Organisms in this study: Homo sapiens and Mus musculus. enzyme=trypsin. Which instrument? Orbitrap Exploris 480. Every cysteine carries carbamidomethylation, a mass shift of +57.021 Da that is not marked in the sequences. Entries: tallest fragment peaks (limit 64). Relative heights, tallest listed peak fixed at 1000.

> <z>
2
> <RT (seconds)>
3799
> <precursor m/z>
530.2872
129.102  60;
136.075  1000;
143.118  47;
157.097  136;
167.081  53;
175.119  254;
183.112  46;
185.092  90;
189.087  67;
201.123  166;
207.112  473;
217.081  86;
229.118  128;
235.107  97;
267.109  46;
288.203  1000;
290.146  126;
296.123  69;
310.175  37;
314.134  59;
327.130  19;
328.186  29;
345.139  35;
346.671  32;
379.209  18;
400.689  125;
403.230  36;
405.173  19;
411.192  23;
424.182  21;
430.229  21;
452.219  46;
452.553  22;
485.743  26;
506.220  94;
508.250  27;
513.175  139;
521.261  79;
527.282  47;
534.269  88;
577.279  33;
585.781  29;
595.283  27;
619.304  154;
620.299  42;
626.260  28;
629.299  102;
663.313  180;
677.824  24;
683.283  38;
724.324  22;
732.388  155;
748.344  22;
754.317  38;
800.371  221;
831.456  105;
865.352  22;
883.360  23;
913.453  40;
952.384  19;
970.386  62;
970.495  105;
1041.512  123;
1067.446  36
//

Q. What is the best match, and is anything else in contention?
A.
  EVVLLTDDR: 0.99

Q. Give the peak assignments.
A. 175.119 is y_1; 201.123 is a_2; 732.388 is y_6; 619.304 is y_5; 229.118 is b_2; 290.146 is y_2; 831.456 is y_7; 506.220 is y_4; 310.175 is b_3-H2O; 328.186 is b_3; 405.173 is y_3

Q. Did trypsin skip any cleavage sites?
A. No site was missed.